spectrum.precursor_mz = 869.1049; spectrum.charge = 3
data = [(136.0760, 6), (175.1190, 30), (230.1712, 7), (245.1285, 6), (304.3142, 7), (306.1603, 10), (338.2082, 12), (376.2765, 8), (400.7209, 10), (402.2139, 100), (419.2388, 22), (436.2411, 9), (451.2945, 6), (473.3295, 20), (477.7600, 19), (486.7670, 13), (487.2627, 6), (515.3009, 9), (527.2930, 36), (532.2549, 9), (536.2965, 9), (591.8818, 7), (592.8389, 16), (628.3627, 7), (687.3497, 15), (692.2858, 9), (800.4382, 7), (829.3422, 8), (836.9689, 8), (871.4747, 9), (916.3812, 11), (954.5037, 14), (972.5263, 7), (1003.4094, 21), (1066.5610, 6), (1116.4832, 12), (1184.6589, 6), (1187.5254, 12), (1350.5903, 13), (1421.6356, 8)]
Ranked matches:
1) [+229.1629]-EEAQLATVLAYALSSHC[+57.0215]PEMR: 99%
Mass error: +1.9 ppm
Matched intensity: 39%
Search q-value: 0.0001
Source protein: Beta-1,4-glucuronyltransferase 1 (B4gat1, D3ZHA1)
Neutral mass: 2604.293 Da
Order not shown by the fragments: E1-Q4, V8-L9, P18-E19
Peak assignments: 136.0760 = Imm-Y, 175.1190 = y1, 230.1712 = intact tag, 306.1603 = y2, 532.2549 = y4, 687.3497 = b4, 692.2858 = y5, 800.4382 = b5, 829.3422 = y6, 871.4747 = b6, 916.3812 = y7, 954.5037 = b7-H2O, 972.5263 = b7, 1003.4094 = y8, 1116.4832 = y9, 1184.6589 = b9, 1187.5254 = y10, 1350.5903 = y11, 1421.6356 = y12

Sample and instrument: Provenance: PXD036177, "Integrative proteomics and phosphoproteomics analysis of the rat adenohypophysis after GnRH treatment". The biological material was derived from Rattus norvegicus. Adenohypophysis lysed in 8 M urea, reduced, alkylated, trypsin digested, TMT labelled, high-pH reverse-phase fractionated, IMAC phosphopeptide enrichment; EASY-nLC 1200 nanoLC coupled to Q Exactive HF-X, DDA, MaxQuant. The sample: material: adenohypophysis; multiplexed conditions: negative control and GnRH (gonadorelin) treated. For digestion, trypsin was used. The peptide ions were fragmented by HCD.